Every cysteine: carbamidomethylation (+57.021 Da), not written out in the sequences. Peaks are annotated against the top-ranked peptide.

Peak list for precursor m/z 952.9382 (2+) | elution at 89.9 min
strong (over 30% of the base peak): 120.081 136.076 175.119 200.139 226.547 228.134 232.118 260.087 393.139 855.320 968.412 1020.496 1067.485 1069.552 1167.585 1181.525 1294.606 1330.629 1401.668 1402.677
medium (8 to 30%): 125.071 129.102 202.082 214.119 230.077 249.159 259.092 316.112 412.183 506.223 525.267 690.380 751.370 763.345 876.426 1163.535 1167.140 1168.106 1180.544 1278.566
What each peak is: 120.081 = immonium F, 136.076 = immonium Y, 175.119 = y1, 260.087 = b3, 690.380 = y6, 968.412 = b9-H2O, 1020.496 = y9, 1330.629 = y11, 1401.668 = y12, 1402.677 = y12 isotope
Ranking:
#1 SGDIMAYFTNDVSTVER | good
Modified residues: none
Explained intensity: 32%
Bond coverage: 6 of 16
Species: Fervidobacterium pennivorans
Order not fixed by the main ion series: S1-D3, I4-M5, Y7-F8, T9-D11, V12-E16

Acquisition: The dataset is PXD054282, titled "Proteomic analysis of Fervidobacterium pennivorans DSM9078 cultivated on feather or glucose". The sample was sourced from Fervidobacterium pennivorans DSM 9078. Conditions of this sample: strain: DSM 9078; genome: CP003260. Digestion protease: trypsin. The mass spectrometer used for acquisition was Orbitrap Exploris 480.